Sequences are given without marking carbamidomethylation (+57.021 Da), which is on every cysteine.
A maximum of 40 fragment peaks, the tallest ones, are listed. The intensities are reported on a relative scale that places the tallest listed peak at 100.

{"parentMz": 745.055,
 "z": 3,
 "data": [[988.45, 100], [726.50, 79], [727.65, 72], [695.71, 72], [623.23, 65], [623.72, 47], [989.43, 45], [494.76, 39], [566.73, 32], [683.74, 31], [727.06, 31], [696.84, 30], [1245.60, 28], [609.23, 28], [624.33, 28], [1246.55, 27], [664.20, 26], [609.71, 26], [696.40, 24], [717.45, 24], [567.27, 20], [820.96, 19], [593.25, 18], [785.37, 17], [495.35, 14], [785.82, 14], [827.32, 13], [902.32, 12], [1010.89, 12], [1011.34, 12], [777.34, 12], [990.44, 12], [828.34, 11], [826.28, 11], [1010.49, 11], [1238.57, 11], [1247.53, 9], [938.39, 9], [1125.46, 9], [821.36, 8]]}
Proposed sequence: VITHLHGMENIPNLAYASPR (strong, 90%)
Theoretical neutral mass: 2232.1474 Da
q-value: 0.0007
Precursor neutral mass: 2232.143 Da
Order not fixed by the main ion series: V1-I2, T3-N10, P12-N13, S18-R20
Peak identities:
| m/z | ion |
|---|---|
| 494.76 | y9++ |
| 566.73 | b10++ |
| 593.25 | y5+ |
| 623.23 | b11++ |
| 664.20 | y6+ |
| 777.34 | y7+ |
| 785.37 | b14++ |
| 820.96 | b15++ |
| 902.32 | b16++ |
| 938.39 | b17++ |
| 988.45 | y9+ |
| 989.43 | y9+ 13C |
| 1010.89 | y18++ |
| 1245.60 | b11+ |
| 1246.55 | b11+ 13C |

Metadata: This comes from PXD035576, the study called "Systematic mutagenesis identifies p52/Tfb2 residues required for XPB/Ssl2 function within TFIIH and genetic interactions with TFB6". The sample derives from Saccharomyces cerevisiae. Sample conditions: material: Rad3-protein A immunoprecipitate (TFIIH) from whole-cell extract; medium: CSM minus leucine; extract: IgG pull-down, TEV elution, trypsin digest. The peptides come from proteins digested with trypsin. Analysis was carried out on Orbitrap Eclipse. Fragment tolerance: 0.5 m/z.